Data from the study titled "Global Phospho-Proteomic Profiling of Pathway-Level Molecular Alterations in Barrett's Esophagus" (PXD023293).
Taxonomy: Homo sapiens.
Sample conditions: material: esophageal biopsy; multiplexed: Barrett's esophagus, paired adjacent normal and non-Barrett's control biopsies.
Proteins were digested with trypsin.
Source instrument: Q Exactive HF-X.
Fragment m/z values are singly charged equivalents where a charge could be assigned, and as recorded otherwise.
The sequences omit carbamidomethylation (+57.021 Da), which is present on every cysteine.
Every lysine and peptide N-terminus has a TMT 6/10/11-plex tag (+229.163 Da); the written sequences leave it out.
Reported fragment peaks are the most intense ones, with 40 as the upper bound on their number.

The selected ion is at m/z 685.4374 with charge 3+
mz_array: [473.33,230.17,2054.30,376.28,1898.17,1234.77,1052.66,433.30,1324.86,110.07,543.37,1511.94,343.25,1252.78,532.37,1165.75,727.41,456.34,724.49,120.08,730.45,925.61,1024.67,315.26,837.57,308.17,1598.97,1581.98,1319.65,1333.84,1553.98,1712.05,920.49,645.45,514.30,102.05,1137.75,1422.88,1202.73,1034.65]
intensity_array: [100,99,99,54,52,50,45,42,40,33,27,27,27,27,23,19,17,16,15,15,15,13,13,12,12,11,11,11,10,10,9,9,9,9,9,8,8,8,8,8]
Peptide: LLSPLVKDWAPK [99%]
Modifications: only the fixed ones; Calculated monoisotopic mass: 2053.2908 Da; Cleavages seen: 7 of 11; Source protein: Phosphopantothenate--cysteine ligase (PPCS, Q9HAB8); Protein's organism: Homo sapiens
What each peak is: y2 (473.33) | cleaved tag (230.17) | parent (2054.30) | y1 (376.28) | b8 (1324.86) | b3 (543.37) | y9 (1511.94) | b1 (343.25) | b2 (456.34) | y4 (730.45) | a1 (315.26) | y10 (1598.97) | b10 (1581.98) | a10 (1553.98) | y11 (1712.05) | y6 (1202.73)